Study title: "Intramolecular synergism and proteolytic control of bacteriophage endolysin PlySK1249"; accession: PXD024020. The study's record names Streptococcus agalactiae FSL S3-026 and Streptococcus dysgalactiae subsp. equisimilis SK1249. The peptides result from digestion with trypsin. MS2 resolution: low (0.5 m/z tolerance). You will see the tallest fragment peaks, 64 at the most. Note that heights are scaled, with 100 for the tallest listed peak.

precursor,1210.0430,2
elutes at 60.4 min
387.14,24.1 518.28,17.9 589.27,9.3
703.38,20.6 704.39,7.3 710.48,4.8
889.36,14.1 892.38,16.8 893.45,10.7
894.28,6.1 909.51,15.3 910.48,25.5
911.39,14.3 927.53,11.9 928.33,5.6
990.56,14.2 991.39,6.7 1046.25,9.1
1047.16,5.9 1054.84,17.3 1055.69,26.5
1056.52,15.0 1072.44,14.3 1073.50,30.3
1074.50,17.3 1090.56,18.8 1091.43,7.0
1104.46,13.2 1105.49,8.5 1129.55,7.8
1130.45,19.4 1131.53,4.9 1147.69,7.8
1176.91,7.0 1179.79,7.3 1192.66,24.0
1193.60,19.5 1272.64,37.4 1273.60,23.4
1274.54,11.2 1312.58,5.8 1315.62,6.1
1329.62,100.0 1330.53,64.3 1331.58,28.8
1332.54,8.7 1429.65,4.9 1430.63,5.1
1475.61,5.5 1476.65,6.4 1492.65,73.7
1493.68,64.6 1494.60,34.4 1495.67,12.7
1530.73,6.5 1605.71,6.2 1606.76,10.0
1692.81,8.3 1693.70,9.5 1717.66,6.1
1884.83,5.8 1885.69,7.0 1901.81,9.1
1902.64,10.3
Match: FYSNTNSIYGPANTWNAMPDR (0.99)
Modifications: none
Molecular formula: C107H151N29O34S
Calculated mass: 2418.0699 Da
Precursor mass error: +0.6 ppm
Intensity explained: 74%
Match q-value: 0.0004
Residues the ladder does not order: F1-N6, P11-A12, P19-R21
Peaks accounted for:
387.14,y3
518.28,y4
589.27,y5
703.38,y6
889.36,y7
990.56,y8
1104.46,y9
1272.64,y11
1329.62,y12
1492.65,y13
1605.71,y14
1692.81,y15
927.53,b8
1090.56,b9
1147.69,b10
1315.62,b12
1429.65,b13
1530.73,b14
1901.81,b17
1312.58,y12-17
1475.61,y13-17
1046.25,y19-18^2
710.48,b6-17
909.51,b8-18
910.48,b8-17
1072.44,b9-18
1073.50,b9-17
1129.55,b10-18
1130.45,b10-17
1884.83,b17-17
704.39,y6 isotope
911.39,b8-17 isotope
991.39,y8 isotope
1074.50,b9-17 isotope
1091.43,b9 isotope
1105.49,y9 isotope
1131.53,b10-17 isotope
1273.60,y11 isotope
1330.53,y12 isotope
1430.63,b13 isotope
1493.68,y13 isotope
1693.70,y15 isotope
1885.69,b17-17 isotope
1902.64,b17 isotope